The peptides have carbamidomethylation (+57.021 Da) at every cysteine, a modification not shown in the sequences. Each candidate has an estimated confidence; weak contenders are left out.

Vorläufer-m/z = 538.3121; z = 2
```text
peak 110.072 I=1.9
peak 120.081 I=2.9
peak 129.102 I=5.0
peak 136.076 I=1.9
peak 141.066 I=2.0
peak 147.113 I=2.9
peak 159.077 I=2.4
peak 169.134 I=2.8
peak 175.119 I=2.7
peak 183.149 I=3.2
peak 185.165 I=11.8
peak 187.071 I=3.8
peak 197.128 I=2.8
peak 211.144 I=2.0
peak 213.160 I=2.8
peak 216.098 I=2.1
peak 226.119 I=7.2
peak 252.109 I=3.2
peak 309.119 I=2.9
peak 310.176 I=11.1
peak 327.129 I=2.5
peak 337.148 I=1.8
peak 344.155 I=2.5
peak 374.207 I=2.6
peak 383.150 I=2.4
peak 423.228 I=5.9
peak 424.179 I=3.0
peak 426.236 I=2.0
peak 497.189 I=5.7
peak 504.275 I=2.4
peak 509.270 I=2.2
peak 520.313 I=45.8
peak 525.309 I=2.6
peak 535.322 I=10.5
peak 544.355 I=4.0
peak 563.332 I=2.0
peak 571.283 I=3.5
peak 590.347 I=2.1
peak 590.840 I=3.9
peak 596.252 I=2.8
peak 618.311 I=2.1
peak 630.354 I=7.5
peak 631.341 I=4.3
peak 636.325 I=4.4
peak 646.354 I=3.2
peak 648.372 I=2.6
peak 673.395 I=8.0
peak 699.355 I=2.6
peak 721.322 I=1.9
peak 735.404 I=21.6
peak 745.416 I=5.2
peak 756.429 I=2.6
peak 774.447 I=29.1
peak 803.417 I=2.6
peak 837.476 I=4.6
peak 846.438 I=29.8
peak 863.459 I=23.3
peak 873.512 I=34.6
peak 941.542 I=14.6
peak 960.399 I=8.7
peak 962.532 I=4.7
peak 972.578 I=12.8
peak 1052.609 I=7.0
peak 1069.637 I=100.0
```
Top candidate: LVQSQPIYK
Estimated probability: 99%
Formula: C50H82N12O14
Precursor error: +2.1 ppm
Matched intensity: 34%
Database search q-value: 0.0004
Source protein: oligopeptidase A (PPAR00522_LOCUS4570, A0A7S0UST3)
Protein positions: 185-193
Measured neutral mass: 1074.610 Da
Order not shown by the fragments: P6-I7
Ions assigned: 520.313 -> y4 | 846.438 -> y7-NH3 | 863.459 -> y7 | 735.404 -> y6 | 185.165 -> a2 | 310.176 -> y2 | 423.228 -> y7-H2O^2 | 129.102 -> y1-H2O | 962.532 -> y8 | 631.341 -> y5-NH3 | 147.113 -> y1 | 213.160 -> b2 | 374.207 -> int PIY | 648.372 -> y5 | 344.155 -> int QSQ | 426.236 -> int SQPI | 136.076 -> Y immonium
Looks chimeric with: ADEPQPVVTEQIRK [z=3] - 187.071 -> b2 | 544.355 -> y4 | 673.395 -> y5 | 774.447 -> y6 | 873.512 -> y7 | 972.578 -> y8 | 1069.637 -> y9

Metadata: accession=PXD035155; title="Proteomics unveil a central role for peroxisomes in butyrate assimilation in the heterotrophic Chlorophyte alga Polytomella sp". Sample: Polytomella sp. SAG 198.80. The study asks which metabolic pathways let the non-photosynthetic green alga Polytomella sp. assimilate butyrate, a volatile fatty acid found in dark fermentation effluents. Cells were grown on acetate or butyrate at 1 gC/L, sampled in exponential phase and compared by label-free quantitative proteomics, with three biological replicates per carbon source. Conditions of this sample: strain: SAG 198.80; material: cells; medium: HBP medium with butyrate (1 gC/L); time: exponential growth phase. The digestion used trypsin. Which instrument? Q Exactive HF.